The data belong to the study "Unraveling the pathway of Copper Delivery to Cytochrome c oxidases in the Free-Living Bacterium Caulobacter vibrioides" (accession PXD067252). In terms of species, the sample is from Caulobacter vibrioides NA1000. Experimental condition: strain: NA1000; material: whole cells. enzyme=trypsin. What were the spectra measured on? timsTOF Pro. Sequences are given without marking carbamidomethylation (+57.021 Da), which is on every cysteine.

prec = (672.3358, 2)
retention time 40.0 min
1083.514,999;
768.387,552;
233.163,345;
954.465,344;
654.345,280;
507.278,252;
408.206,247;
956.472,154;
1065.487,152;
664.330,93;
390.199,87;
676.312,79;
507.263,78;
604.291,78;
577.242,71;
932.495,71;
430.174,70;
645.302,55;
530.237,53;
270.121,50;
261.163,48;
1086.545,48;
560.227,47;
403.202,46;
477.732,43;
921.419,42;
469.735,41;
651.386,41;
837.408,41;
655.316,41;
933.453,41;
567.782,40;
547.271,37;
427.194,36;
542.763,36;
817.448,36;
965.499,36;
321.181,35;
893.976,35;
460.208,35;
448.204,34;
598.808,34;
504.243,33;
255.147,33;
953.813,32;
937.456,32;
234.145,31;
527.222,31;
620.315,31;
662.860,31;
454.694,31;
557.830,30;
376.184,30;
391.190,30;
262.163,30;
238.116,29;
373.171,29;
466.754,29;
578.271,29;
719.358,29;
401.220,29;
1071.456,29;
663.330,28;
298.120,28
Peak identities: 1083.514 (y9) | 768.387 (y7) | 233.163 (a2) | 954.465 (y8) | 654.345 (y6) | 507.278 (y5) | 408.206 (y4) | 1065.487 (y9-H2O) | 390.199 (b3) | 577.242 (internal EWNF) | 430.174 (internal EWN) | 261.163 (b2) | 477.732 (y8++) | 837.408 (b6) | 547.271 (internal WNFV) | 321.181 (y3) | 598.808 (y10++) | 937.456 (y8-NH3) | 234.145 (y2) | 376.184 (y7-NH3++) | 663.330 (prec-H2O++)
Candidate: FIEWNFVSSSK
Confidence in the match: 99%
Close rivals: none
Modifications: none
Elemental formula: C64H90N14O18
Calculated monoisotopic mass: 1342.6558 Da
Matched intensity: 67%
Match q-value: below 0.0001
Protein match: Pirin-like protein CC_3178 (CC_3178, P58114)
Order not shown by the fragments: S10-K11